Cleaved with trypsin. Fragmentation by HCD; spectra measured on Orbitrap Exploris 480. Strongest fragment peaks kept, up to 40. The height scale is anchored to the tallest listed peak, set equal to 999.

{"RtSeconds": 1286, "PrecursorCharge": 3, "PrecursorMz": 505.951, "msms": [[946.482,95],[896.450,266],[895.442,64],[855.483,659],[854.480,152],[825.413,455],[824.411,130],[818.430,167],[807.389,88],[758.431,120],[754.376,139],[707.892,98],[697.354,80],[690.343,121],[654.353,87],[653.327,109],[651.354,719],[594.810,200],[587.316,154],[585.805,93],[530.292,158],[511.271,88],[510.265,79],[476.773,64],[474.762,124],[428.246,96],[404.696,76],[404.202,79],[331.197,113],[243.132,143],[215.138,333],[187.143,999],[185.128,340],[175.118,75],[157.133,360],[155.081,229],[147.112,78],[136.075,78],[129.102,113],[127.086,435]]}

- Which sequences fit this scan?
  TLLEIQKEEERK
Confidence in the match: confident, 99%

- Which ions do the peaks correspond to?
  - y1-H2O, 129.102
- y1, 147.112
- a2, 187.143
- b2, 215.138
- y8++, 530.292
- y9-H2O++, 585.805
- y9++, 594.810
- y10++, 651.354
- y5, 690.343
- y11++, 707.892
- y6, 818.430
- y7, 946.482

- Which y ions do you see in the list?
  y1, y5, y6, y7, y8, y9, y10 and y11.

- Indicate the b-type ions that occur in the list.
  b2.

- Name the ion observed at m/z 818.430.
  For m/z 818.430, the assignment is y6: the last 6 residues (KEEERK), charge 1+.